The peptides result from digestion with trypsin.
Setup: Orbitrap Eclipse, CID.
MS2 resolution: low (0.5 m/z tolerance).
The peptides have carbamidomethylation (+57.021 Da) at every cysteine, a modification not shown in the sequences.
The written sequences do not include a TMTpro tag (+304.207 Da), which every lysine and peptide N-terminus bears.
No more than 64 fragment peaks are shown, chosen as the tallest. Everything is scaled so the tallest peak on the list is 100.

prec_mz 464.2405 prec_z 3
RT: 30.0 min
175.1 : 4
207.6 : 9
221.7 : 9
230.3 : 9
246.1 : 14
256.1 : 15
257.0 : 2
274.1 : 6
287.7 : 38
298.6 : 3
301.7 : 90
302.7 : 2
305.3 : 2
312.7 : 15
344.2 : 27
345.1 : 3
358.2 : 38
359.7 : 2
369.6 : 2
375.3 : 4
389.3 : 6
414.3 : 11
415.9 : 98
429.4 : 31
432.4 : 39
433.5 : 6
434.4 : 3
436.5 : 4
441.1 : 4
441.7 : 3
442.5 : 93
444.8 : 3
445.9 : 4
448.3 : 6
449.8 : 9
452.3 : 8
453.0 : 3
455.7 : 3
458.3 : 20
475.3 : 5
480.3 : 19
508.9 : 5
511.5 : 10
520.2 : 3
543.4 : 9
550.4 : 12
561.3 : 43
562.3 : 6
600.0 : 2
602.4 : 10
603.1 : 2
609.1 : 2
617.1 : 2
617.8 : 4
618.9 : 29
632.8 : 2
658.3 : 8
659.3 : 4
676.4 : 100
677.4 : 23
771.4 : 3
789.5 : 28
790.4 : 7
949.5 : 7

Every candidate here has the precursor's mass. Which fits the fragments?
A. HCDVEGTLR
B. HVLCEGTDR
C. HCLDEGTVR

Result: C, HCLDEGTVR.

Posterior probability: 0.99
Annotated peaks: 676.4 is y6, 415.9 is b4++, 301.7 is b2++, 561.3 is y5, 432.4 is y4, 358.2 is b3++ or y3-NH3, 789.5 is y7, 677.4 is y6 M+1, 458.3 is prec-H2O+++, 480.3 is b5++, 550.4 is b7-H2O++, 414.3 is a1 or y4-H2O, 602.4 is b2, 221.7 is b1++, 543.4 is y5-H2O, 658.3 is y6-H2O, 790.4 is y7 M+1, 949.5 is y8, 562.3 is y5 M+1, 433.5 is y4 M+1, 475.3 is y8++, 508.9 is b6++, 175.1 is y1, 375.3 is y3, 771.4 is y7-H2O